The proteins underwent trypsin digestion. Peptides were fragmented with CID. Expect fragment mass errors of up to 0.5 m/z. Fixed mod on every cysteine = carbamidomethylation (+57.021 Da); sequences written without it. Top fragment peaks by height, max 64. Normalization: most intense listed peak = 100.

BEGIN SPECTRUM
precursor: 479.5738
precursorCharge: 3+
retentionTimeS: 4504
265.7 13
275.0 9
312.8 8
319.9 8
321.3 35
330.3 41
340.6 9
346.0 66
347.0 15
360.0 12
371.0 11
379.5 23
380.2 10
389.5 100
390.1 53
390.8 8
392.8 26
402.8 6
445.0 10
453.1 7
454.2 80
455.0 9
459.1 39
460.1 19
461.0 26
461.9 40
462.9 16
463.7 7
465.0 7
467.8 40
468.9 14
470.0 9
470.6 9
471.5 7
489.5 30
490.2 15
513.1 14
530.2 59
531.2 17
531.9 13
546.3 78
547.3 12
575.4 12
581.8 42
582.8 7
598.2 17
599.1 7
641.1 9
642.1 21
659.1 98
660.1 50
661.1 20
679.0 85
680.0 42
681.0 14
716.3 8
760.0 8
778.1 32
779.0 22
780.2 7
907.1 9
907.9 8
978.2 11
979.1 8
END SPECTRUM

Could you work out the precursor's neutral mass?
Result 1435.700 Da; calc: (m/z − 1.00728) × 3.

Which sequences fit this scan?
TWDEFVEALAQK (confidence 99%)

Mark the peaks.
389.5 → b6^2+
659.1 → y6
679.0 → b5
454.2 → b7^2+
546.3 → b9^2+
346.0 → y3
530.2 → y5
660.1 → y6 isotope
680.0 → b5 isotope
581.8 → b10^2+
330.3 → y6^2+
459.1 → y4
778.1 → b6
489.5 → b8^2+
379.5 → y7^2+
642.1 → y6-NH3
531.2 → y5 isotope
265.7 → y5^2+
575.4 → y10^2+
978.2 → b8
275.0 → y2
907.1 → b7
979.1 → b8 isotope
453.1 → y8^2+

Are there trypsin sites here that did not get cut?
The peptide contains none.